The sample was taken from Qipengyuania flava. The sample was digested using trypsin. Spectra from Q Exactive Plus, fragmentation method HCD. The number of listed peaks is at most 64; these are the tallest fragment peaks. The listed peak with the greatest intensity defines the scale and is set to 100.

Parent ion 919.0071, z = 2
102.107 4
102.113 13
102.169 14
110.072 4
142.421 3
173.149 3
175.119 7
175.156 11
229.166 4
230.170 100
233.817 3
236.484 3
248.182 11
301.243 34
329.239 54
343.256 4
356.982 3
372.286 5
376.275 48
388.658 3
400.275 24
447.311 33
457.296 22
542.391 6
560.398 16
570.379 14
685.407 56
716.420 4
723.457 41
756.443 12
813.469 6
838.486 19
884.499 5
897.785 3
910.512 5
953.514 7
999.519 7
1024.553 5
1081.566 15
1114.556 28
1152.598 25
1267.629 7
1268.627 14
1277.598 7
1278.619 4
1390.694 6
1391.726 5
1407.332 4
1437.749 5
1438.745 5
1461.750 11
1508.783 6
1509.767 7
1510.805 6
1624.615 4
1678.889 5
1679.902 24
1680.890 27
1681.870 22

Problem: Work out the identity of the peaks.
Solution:
  376.28 y1 +K(+229.16)
  447.31 y2 +A
  560.40 y3 +L
  723.46 y4 +Y
  838.49 y5 +D
  953.51 y6 +D
  1024.55 y7 +A
  1081.57 y8 +G
  1152.60 y9 +A
  1267.63 y10 +D
  1437.75 y12 +GL
  1508.78 y13 +A
  329.24 b1 +(+229.16)-V
  400.28 b2 +A
  457.30 b3 +G
  570.38 b4 +L
  685.41 b5 +D
  756.44 b6 +A
  813.47 b7 +G
  884.50 b8 +A
  999.52 b9 +D
  1114.56 b10 +D
  1277.60 b11 +Y
  1390.69 b12 +L
  1461.75 b13 +A
  301.24 a1
  372.29 a2
  910.51 parent-NH3²⁺
  230.17 tag ion
  1438.75 y12 isotope

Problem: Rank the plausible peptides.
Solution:
- (+229.16)-VAGLDAGADDYLAK(+229.16)	0.99

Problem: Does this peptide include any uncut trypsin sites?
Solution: It has none.

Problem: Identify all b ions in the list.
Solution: b1, b2, b3, b4, b5, b6, b7, b8, b9, b10, b11, b12 and b13.